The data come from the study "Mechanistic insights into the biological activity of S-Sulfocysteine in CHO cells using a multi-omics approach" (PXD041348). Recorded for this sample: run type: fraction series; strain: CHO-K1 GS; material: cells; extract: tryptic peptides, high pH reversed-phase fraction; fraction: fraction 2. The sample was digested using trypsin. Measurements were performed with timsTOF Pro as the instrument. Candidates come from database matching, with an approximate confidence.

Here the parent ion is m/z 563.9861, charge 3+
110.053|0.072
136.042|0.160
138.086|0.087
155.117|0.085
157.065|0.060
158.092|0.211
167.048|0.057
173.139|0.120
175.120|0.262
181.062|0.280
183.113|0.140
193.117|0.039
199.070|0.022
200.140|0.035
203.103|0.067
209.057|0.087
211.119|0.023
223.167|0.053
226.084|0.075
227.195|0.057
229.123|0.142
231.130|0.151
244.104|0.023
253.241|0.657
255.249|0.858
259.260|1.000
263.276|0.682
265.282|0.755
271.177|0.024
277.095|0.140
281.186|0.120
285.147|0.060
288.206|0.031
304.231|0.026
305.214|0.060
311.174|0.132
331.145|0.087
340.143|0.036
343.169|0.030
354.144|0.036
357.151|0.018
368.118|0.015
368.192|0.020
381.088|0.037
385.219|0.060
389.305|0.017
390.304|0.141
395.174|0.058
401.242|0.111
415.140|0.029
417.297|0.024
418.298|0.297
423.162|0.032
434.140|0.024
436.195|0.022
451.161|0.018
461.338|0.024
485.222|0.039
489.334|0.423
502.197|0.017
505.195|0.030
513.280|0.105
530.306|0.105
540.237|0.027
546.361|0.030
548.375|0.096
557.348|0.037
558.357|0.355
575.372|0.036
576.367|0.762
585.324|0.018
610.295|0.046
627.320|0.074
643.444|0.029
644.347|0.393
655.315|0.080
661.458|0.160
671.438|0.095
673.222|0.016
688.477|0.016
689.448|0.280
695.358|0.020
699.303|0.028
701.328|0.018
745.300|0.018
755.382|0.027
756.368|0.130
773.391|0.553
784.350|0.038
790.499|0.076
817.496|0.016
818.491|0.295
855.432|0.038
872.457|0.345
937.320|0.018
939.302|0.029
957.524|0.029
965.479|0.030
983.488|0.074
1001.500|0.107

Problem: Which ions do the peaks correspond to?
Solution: 158.092 y1-NH3; 175.120 y1; 193.117 y3-NH3²⁺; 271.177 y2-NH3; 288.206 y2; 305.214 intact tag; 357.151 internal NQN; 385.219 y3-NH3; 390.304 a1; 418.298 b1; 461.338 a2; 489.334 b2; 513.280 y4-NH3; 530.306 y4; 548.375 a3; 558.357 b3-H2O; 576.367 b3; 627.320 y5-NH3; 644.347 y5; 661.458 a4; 671.438 b4-H2O; 689.448 b4; 755.382 y6-H2O; 756.368 y6-NH3; 773.391 y6; 790.499 a5; 818.491 b5; 855.432 y7-NH3; 872.457 y7; 983.488 y8-H2O; 1001.500 y8

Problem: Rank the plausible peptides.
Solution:
1) [TMTpro]-IASLEVENQNLR | 99%

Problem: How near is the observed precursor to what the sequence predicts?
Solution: Compared with the calculated m/z (563.9867), the error amounts to -1.0 ppm.

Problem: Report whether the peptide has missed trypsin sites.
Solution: None.

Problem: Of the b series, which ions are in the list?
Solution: b1, b2, b3, b4 and b5.

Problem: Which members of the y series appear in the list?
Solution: y1, y2, y4, y5, y6, y7 and y8.